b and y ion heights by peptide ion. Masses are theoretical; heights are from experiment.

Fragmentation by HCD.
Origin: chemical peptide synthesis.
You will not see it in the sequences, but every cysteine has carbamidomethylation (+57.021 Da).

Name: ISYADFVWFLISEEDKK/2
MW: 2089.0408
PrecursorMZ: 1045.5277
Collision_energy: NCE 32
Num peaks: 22
147.113 11 y1
201.123 12 b2
275.208 17 y2
364.187 11 b3
390.235 5 y3
435.224 5 b4
519.277 13 y4
550.251 14 b5
648.320 15 y5
735.352 63 y6
796.388 4 b7
828.419 4 y13(2+)
848.436 35 y7
945.470 6 y15(2+)
961.520 36 y8
982.467 6 b8
1108.589 64 y9
1129.535 5 b9
1294.668 100 y10
1393.736 29 y11
1540.805 10 y12
1655.832 10 y13

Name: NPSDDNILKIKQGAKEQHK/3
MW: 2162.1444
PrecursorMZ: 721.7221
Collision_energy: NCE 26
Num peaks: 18
147.113 44 y1
212.103 44 b2
284.172 11 y2
414.162 22 b4
527.294 22 y9(2+)
529.189 11 b5
583.836 11 y10(2+)
647.883 11 y11(2+)
669.368 33 y5
797.426 33 y7
817.989 33 y14(2+)
875.502 33 y15(2+)
925.485 22 y8
933.016 67 y16(2+)
940.497 11 b17(2+)
976.532 100 y17(2+)
1009.027 22 b18(2+)
1025.058 22 y18(2+)

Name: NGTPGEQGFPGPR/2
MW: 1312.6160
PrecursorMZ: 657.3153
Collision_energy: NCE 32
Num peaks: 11
172.072 11 b2
273.119 14 b3
426.246 27 y4
521.259 65 y10(2+)
571.783 5 y11(2+)
573.314 5 y5
630.336 14 y6
758.394 13 y7
887.437 10 y8
944.458 19 y9
1041.511 100 y10

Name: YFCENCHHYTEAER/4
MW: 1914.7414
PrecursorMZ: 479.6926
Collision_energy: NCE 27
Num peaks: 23
175.119 7 y1
303.148 1 y5(2+)
304.162 3 y2
311.139 8 b2
375.199 15 y3
384.680 1 y6(2+)
439.519 2 y10(3+)
453.209 7 y7(2+)
471.170 3 b3
471.510 2 b10(3+)
482.534 2 y11(3+)
504.241 18 y4
521.739 7 y8(2+)
535.877 99 y12(3+)
574.705 9 b8(2+)
584.900 100 y13(3+)
601.754 8 y9(2+)
605.289 17 y5
658.775 18 y10(2+)
723.297 31 y11(2+)
768.352 9 y6
803.312 19 y12(2+)
905.411 4 y7

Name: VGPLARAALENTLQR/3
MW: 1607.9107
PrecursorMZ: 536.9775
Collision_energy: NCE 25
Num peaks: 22
157.097 19 b2
175.119 3 y1
254.150 3 b3
303.178 10 y2
316.180 3 y5(2+)
368.727 6 b8(2+)
416.262 16 y3
425.269 6 b9(2+)
437.243 3 y7(2+)
489.790 10 b10(2+)
517.309 13 y4
546.812 3 b11(2+)
586.331 6 y10(2+)
597.336 3 b12(2+)
621.849 32 y11(2+)
631.352 23 y5
678.391 19 y12(2+)
726.918 58 y13(2+)
736.446 6 b8
755.428 100 y14(2+)
760.395 10 y6
849.531 3 b9

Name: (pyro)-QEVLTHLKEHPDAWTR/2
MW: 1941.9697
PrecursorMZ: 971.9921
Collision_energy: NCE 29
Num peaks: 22
175.119 21 y1
276.167 8 y2
340.150 17 b3
533.283 89 y4
554.282 18 b5
626.825 10 y10(2+)
691.341 56 b6
695.355 55 y11(2+)
745.363 83 y6
745.879 49 y12(2+)
802.421 30 y13(2+)
804.425 53 b7
851.955 22 y14(2+)
882.422 70 y7
932.520 26 b8
1011.464 44 y8
1061.563 29 b9
1139.559 100 y9
1198.621 38 b10
1252.643 54 y10
1389.702 24 y11
1410.701 38 b12

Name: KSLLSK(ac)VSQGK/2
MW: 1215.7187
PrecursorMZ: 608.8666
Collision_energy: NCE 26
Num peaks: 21
147.113 10 y1
204.134 31 y2
216.134 17 b2
329.218 12 b3
332.193 11 y3
419.225 42 y4
442.302 28 b4
501.303 2 y9(2+)
518.293 23 y5
529.334 7 b5
535.814 2 b10(2+)
688.399 20 y6
699.440 13 b6
775.431 80 y7
798.508 28 b7
885.540 9 b8
888.515 48 y8
1001.599 43 y9
1013.599 19 b9
1070.620 17 b10
1088.631 100 y10

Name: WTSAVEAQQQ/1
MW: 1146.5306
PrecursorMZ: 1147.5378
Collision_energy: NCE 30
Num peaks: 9
147.076 60 y1
275.135 100 y2
288.134 62 b2
446.203 33 b4
474.231 36 y4
545.272 60 b5
674.314 43 b6
745.352 35 b7
1001.469 36 b9

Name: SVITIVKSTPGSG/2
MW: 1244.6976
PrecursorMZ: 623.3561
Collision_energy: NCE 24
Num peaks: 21
163.071 7 y2
187.108 52 b2
300.192 33 b3
317.146 65 y4
401.239 31 b4
418.193 5 y5
423.240 4 y9(2+)
473.764 4 y10(2+)
505.225 3 y6
514.324 13 b5
530.306 34 y11(2+)
585.840 3 b12(2+)
613.392 8 b6
633.320 31 y7
732.389 100 y8
828.519 4 b8
845.473 42 y9
929.567 19 b9
946.520 80 y10
1059.604 25 y11
1083.641 3 b11